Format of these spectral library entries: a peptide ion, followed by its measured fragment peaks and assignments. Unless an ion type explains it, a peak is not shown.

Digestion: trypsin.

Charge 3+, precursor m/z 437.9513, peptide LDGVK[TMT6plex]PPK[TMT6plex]
201.12 158 a2
229.12 175 b2
230.17 999 cleaved tag
237.17 67 y2++
285.69 106 y3++
286.14 120 b3
376.27 629 y1
464.32 265 y4++
473.33 533 y2
514.35 246 int(GVK[TMT6plex])
542.37 112 y6++
570.38 363 y3
599.88 51 y7++
629.38 174 int(DGVK[TMT6plex])
Confidence in the match: secure

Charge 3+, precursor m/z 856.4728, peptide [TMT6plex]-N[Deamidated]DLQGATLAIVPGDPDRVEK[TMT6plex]
215.14 41 int(TL)
230.17 367 cleaved tag
345.20 358 b1
376.28 156 y1
380.75 290 y4++
460.22 198 b2
486.79 999 y6++
505.32 62 y2
573.31 84 b3
597.30 57 int(PDRVE)
604.38 55 y3
621.34 137 y9++
670.87 43 y10++
701.36 142 b4
758.38 86 b5
760.49 90 y4
819.48 41 y13++
829.42 102 b6
912.46 90 b7-H2O
930.47 110 b7
972.57 296 y6
1043.55 69 b8
1114.59 191 b9
1227.68 97 b10
1241.66 208 y9
1326.74 66 b11
1340.73 54 y10
Confidence in the match: secure

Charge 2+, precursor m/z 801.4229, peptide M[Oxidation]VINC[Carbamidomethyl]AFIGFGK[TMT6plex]
120.08 91 F immonium
183.11 68 b2-CH4SO
219.12 712 a2
230.17 772 cleaved tag
247.11 405 b2
275.08 169 int(NC[Carbamidomethyl])
296.20 144 b3-CH4SO
346.12 196 int(NC[Carbamidomethyl]A)
360.19 351 b3
376.27 315 y1
433.30 462 y2
580.36 254 y3
637.39 999 y4
750.47 415 y5
897.54 213 y6
968.57 111 y7
1242.64 75 y9
Confidence in the match: secure

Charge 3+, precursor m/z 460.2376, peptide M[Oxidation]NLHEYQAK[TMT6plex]
110.07 999 H immonium
136.08 815 Y immonium
198.09 79 b2-CH4SO
230.17 845 cleaved tag
251.15 91 int(LH)
262.09 83 b2
267.11 121 int(HE)
361.21 117 y4-NH3++
375.17 102 b3
376.27 962 y1
447.31 858 y2
558.34 349 y3-NH3
575.37 151 y3
641.27 93 b5
Confidence in the match: secure

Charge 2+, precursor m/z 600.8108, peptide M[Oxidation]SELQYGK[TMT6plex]
136.08 69 Y immonium
171.08 242 b2-CH4SO
207.08 119 a2
217.06 88 b2-H2O
217.08 79 int(SE)
230.17 490 cleaved tag
235.07 822 b2
242.15 84 int(LQ)
300.12 202 b3-CH4SO
346.11 133 b3-H2O
364.12 560 b3
376.27 348 y1
433.30 999 y2
477.20 49 b4
596.36 958 y3
706.41 74 y4-H2O
707.39 251 y4-NH3
724.42 343 y4
837.50 213 y5
Confidence in the match: secure